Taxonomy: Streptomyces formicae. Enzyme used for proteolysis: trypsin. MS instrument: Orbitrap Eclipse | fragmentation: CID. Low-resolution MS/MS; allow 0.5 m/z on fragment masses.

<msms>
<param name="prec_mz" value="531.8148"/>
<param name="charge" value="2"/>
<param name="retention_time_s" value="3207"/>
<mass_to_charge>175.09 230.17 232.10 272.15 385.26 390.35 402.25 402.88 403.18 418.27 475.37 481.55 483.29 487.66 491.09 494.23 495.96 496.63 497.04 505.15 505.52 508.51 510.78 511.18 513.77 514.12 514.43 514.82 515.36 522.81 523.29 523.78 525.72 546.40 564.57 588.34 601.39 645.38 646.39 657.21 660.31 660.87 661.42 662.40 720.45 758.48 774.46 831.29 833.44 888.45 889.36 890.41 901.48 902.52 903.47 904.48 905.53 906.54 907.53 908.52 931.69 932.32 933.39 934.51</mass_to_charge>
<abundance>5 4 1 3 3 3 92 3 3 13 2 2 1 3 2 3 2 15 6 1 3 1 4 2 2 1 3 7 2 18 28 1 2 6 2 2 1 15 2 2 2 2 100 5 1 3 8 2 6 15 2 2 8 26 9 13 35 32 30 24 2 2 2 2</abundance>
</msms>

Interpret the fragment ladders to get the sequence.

The precursor at m/z 531.8148 with charge 2+ has a neutral mass of 1061.615 Da.

y series from the C-terminal end, starting value H2O + H+ (19.018):
y1 175.09: +156.07 = R
y3 402.25: +227.16 = a gap consistent with A + R, or L/I + N, or Q + V
y(n) 588.34: +186.09 = a gap consistent with W, or A + D, or E + G, or S + V
y(n) 645.38: +57.04 = G
Subtracting the last y ion from MH+: 417.24 = L/I with the terminal +304.21

b ladder as read from the N-terminus, with a proton (1.007) as the base:
b1 418.27: +417.26 = L/I with the terminal +304.21
b2 475.37: +57.10 = G
b3 546.40: +71.03 = A
b4 661.42: +115.02 = D
b5 774.46: +113.04 = L/I
b6 888.45: +113.99 = N
From the last b ion up to MH+ less water: 156.16 = R

Peptide matched to the spectrum: [TMTpro]-LGADLNR, computed mass 1061.615 Da. The mass differences alone cannot distinguish L from I.

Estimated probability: 0.99
Peak identities: y(1) = 175.09 | y(2)-NH3 = 272.15 | y(3)-NH3 = 385.26 | a(1) = 390.35 | y(3) = 402.25 | b(1) = 418.27 | b(2) = 475.37 | p-H2O²⁺ = 522.81 | b(3) = 546.40 | y(5) = 588.34 | y(6) = 645.38 | y(6) iso1 = 646.39 | b(4) = 661.42 | b(4) iso1 = 662.40 | b(5) = 774.46 | b(6) = 888.45 | b(6) iso1 = 889.36